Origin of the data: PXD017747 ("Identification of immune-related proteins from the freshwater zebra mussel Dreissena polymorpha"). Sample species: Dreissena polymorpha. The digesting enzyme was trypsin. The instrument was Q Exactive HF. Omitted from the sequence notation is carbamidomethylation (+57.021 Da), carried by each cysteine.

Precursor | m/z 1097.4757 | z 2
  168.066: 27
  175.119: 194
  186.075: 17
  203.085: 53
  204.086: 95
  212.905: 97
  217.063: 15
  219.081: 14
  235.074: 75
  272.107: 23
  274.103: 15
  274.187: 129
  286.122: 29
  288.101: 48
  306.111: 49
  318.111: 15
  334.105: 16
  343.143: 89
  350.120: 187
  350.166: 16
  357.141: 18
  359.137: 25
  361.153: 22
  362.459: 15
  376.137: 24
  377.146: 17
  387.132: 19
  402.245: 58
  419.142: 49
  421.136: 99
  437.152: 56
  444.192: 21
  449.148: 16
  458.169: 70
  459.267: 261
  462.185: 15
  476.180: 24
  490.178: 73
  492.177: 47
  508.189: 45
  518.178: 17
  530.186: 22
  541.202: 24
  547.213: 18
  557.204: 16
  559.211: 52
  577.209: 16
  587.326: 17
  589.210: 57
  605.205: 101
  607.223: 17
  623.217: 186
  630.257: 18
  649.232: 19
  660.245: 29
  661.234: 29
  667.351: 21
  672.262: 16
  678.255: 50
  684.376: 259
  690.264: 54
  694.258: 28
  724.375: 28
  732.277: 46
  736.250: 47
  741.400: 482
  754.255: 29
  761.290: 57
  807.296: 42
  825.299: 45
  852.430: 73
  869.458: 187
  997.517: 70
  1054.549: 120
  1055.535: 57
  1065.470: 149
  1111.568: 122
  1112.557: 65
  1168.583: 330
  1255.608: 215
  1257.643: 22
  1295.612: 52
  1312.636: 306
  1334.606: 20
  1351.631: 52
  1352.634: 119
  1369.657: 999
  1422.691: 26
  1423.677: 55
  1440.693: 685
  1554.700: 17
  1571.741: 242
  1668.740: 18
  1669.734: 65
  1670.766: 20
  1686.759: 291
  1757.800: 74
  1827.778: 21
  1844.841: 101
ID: MAM[Oxidation]SADMAGGSGGGQQGPQGQVR, 0.80; alternatively M[Oxidation]AMSADMAGGSGGGQQGPQGQVR, 0.20
Source protein: Uncharacterized protein (DPMN_108715, A0A9D4K9F4)
Organism: Dreissena polymorpha
Interpreted peaks for the leading candidate: y1 175.119, b2 203.085, int. M[Oxidation]S-H2O 217.063, int. AM[Oxidation] 219.081, int. M[Oxidation]S 235.074, int. SAD 274.103, y2 274.187, b3-CH4SO 286.122, int. AM[Oxidation]S-H2O 288.101, int. AM[Oxidation]S 306.111, int. ADM 318.111, b3 350.120, int. AM[Oxidation]SA 377.146, y3 402.245, b4-H2O 419.142, int. M[Oxidation]SAD 421.136, b4 437.152, b5-CH4SO 444.192, y4 459.267, b5-H2O 490.178, b5 508.189, y5 587.326, b6-H2O 605.205, b6 623.217, y6-NH3 667.351, y6 684.376, y7-NH3 724.375, b7-H2O 736.250, y7 741.400, b7 754.255, b8-CH4SO 761.290, b8 825.299, y8-NH3 852.430, y8 869.458, y9 997.517, y10 1054.549, p-CH4SO^2+ 1065.470, y11 1111.568, y12 1168.583, y13 1255.608, y14-NH3 1295.612, y14 1312.636, y15-NH3 1352.634, y15 1369.657, y16-H2O 1422.691, y16-NH3 1423.677, y16 1440.693, y17-NH3 1554.700, y17 1571.741, y18-H2O 1668.740, y18-NH3 1669.734, y18 1686.759, y19 1757.800, y20 1844.841